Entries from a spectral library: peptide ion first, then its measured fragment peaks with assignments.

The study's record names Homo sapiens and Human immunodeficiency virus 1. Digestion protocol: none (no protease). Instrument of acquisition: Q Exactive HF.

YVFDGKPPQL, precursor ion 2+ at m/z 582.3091
(84.044,26) = Q-NH3 immonium
(84.081,79) = K-NH3 immonium
(86.096,163) = L/I immonium
(101.071,11) = Q immonium
(110.071,31)
(120.081,198) = F immonium
(129.102,123)
(132.102,19) = y1
(136.076,356) = Y immonium
(165.055,10)
(166.087,22)
(173.129,11)
(182.081,29)
(190.123,12)
(195.113,15) = PP internal
(201.124,14)
(203.102,11)
(217.098,13)
(219.149,24) = VF-CO internal
(226.119,12) = PQ internal
(235.108,30) = FD-CO internal
(235.144,999) = a2
(242.150,21) = y2-H2O
(243.134,21) = y2-NH3
(247.145,13) = VF internal
(260.161,13) = y2
(263.103,36) = FD internal
(263.139,279) = b2
(283.140,10)
(317.146,14)
(323.172,22) = PPQ internal
(341.182,11)
(357.214,37) = y3
(365.186,11)
(367.139,11)
(371.240,28)
(381.229,24)
(430.209,17)
(437.240,11) = y4-NH3
(448.219,14) = FDGK internal
(454.266,841) = y4
(456.293,33)
(545.272,31)
(623.315,10)
(639.383,146) = y6
(642.372,20)
(754.410,145) = y7
(755.456,11)
(770.383,51)
(884.455,11) = y8-NH3
(901.478,288) = y8
(1000.548,11) = y9
Confidence in the match: 99%

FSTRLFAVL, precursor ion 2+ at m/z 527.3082
(73.084,37)
(84.044,68)
(84.081,265)
(86.096,999) = L/I immonium
(104.071,60)
(110.071,47)
(115.087,60)
(120.081,814) = F immonium
(122.081,56)
(129.102,285)
(131.070,29)
(132.102,547) = y1
(136.076,122)
(143.118,322) = AV-CO internal
(147.112,57)
(166.087,185)
(169.134,64)
(171.113,361) = AV internal
(175.108,29)
(182.081,43)
(184.074,67)
(185.129,48)
(191.118,38) = FA-CO internal
(197.129,113)
(203.102,40)
(203.139,80)
(207.113,93) = a2
(216.123,51)
(219.113,55) = FA internal
(231.170,180) = y2
(233.165,116) = LF-CO internal
(245.138,30)
(261.160,106) = LF internal
(270.181,34)
(283.105,171)
(304.129,40)
(317.146,35)
(328.223,195)
(403.198,37)
(405.198,30)
(449.312,44)
(475.292,49)
(492.256,40) = b4
(507.239,117)
(509.226,47)
(556.191,33)
(560.344,45)
(591.226,31)
(593.233,41)
(605.341,43) = b5
(653.243,41)
(676.379,85)
(724.280,30)
(724.415,56) = a6
(752.410,71) = b6
(775.447,59)
(795.358,46)
(795.451,236) = a7
(817.336,59)
(819.509,43) = y7
(823.447,627) = b7
(894.520,186) = a8
(906.391,32)
(922.516,216) = b8
Confidence in the match: 99%

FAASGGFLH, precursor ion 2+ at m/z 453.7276
(72.081,135)
(79.021,24)
(84.045,53)
(84.081,149)
(86.097,329) = L/I immonium
(104.071,120)
(110.072,109) = H immonium
(115.086,21) = AA-CO internal
(120.081,999) = F immonium
(122.081,63)
(129.102,143)
(131.082,20) = AS-CO internal
(132.066,14)
(132.102,26)
(134.081,19)
(136.076,79)
(139.123,94)
(143.082,23) = AA internal
(143.118,12)
(147.112,31)
(156.077,271) = y1
(159.076,42) = AS internal
(166.086,80)
(171.112,27)
(181.061,12)
(184.073,385)
(187.144,28)
(191.118,507) = a2
(199.180,13)
(201.123,12)
(203.102,19)
(207.098,14)
(213.508,13)
(213.515,42)
(215.139,16)
(219.113,414) = b2
(225.134,12)
(245.129,13)
(251.150,12) = y2-H2O
(262.119,18) = GGF internal
(269.161,73) = y2
(290.150,43) = b3
(333.206,15)
(349.150,20) = SGGF internal
(390.759,14)
(410.228,14)
(410.246,13)
(416.229,12) = y3
(420.187,12)
(431.779,13)
(434.240,11)
(440.293,92)
(444.225,15)
(473.250,22) = y4
(515.261,26)
(530.272,62) = y5
(533.271,15)
(599.292,11) = y6-H2O
(617.304,97) = y6
(670.328,30) = y7-H2O
(688.340,132) = y7
(759.378,30) = y8
(871.532,18)
(907.433,31)
Confidence in the match: 99%

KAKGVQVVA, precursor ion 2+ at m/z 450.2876
(70.065,448)
(72.081,999) = V immonium
(84.044,38) = Q-NH3 immonium
(84.081,168) = K-NH3 immonium
(86.097,449)
(90.055,31) = y1
(104.071,269)
(110.071,149)
(122.081,61)
(129.102,275)
(131.082,110)
(136.076,76)
(156.077,218)
(157.134,288)
(159.076,129)
(165.055,28)
(171.113,65) = y2-H2O
(171.149,55)
(173.129,27)
(182.081,63)
(183.113,36) = b2-NH3
(185.129,165)
(189.123,219) = y2
(199.108,34)
(199.144,49)
(201.123,58)
(213.690,43)
(215.139,709)
(230.114,30)
(304.186,26)
(306.695,37) = b6++
(347.092,52)
(347.224,49) = b7-H2O++
(399.271,61)
(483.268,51)
(484.324,57) = b5
(498.268,80)
(556.357,35)
(567.361,48)
(595.355,52) = b6-NH3
(599.315,70)
(600.419,60)
(611.315,210)
(612.383,80) = b6
(656.420,32)
(666.432,134)
(670.435,32)
(677.336,68)
(683.455,222) = a7
(684.415,269)
(694.425,169) = b7-NH3
(696.366,752)
(711.451,535) = b7
(714.376,151)
(765.497,124)
(767.404,52)
(781.467,42)
(782.524,263) = a8
(810.519,77) = b8
(828.456,44)
(881.519,53)
(898.546,232)
(899.489,56)
(1243.577,109)
Confidence in the match: 95%

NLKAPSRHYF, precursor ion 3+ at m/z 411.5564
(86.097,358) = L/I immonium
(88.039,129)
(91.054,67)
(104.071,46)
(110.071,101) = H immonium
(119.049,69)
(120.081,510) = F immonium
(129.102,434)
(136.076,999) = Y immonium
(141.102,35)
(155.118,60)
(166.086,140) = y1
(173.103,74)
(182.081,40)
(183.113,102)
(185.165,41)
(191.081,39)
(200.139,430) = a2
(227.114,41)
(228.134,67) = b2
(252.171,34)
(323.208,96)
(329.149,98) = y2
(379.208,61)
(401.214,33)
(407.204,167)
(427.266,39) = b4
(467.226,46)
(478.252,41) = PSRH internal
(504.256,50)
(534.768,44)
(542.272,155)
(549.289,51)
(564.277,476)
(570.267,210)
(639.324,78)
(659.325,119)
(661.330,148)
(664.352,68)
(667.320,35)
(677.383,50)
(709.342,38) = y5
(730.362,69)
(800.448,56)
(806.393,676) = y6
(824.393,39)
(858.458,93)
(859.489,46)
(876.516,86) = a8
(877.430,334) = y7
(887.481,75) = b8-NH3
(904.462,99)
(904.509,144) = b8
(981.529,36)
(988.497,33) = y8-NH3
(1005.524,364) = y8
(1021.563,37)
(1067.526,753)
(1085.517,36)
(1085.583,80)
(1118.609,158) = y9
(1128.595,220)
(1215.626,72)
(1232.652,69) = precursor
Confidence in the match: 99%